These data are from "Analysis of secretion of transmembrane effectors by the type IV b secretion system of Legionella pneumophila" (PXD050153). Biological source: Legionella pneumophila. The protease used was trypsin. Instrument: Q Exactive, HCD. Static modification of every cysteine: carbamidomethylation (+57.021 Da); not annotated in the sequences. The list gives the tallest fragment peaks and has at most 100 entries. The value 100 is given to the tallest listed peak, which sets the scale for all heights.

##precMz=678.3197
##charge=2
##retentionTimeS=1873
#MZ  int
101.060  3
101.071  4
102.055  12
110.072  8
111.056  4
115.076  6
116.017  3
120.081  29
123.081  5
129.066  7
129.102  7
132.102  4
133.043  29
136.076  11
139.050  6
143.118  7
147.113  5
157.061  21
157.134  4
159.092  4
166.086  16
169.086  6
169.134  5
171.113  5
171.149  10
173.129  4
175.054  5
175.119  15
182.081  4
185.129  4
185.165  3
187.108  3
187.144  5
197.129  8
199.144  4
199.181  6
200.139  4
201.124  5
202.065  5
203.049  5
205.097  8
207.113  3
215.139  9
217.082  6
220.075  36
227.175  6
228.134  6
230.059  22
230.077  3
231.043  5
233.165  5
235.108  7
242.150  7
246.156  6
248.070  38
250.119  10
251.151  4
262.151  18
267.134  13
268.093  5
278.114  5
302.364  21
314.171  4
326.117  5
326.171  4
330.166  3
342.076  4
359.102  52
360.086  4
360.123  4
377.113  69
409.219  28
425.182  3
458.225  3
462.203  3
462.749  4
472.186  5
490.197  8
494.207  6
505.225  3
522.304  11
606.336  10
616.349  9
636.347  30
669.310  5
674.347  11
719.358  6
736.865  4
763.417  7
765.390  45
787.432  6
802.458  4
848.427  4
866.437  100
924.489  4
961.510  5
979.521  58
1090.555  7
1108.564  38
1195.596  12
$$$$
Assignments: y(1) (175.12), y(2) (262.15), y(3) (409.22), y(4) (522.30), y(5) (636.35), y(6) (765.39), y(7) (866.44), y(8) (979.52), y(9) (1108.56), y(10) (1195.60), b(2) (248.07), b(3) (377.11), b(4) (490.20), y(7)-18 (848.43), y(8)-18 (961.51), y(9)-18 (1090.56), b(2)-18 (230.06), b(3)-18 (359.10), b(4)-18 (472.19), a(1) (133.04), a(2) (220.08), a(4) (462.20), precursor-18^2 (669.31), int LT-28 (187.14), int LT-18 (197.13), int NI-28 (200.14), int FS-28 (207.11), int LT (215.14), int SE (217.08), int NI (228.13), int FS (235.11), int SEL (330.17), int LTEN (458.23), imm E (102.06), imm F (120.08)
ID: CSELTENIFSR (almost certain, 99%)
Mods: only the fixed ones
Calculated monoisotopic mass: 1354.6187 Da
Explained intensity: 65%
Bonds covered: 10 of 10
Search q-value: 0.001
Taxon: Legionella pneumophila
Neutral mass: 1354.625 Da
Order not shown by the fragments: none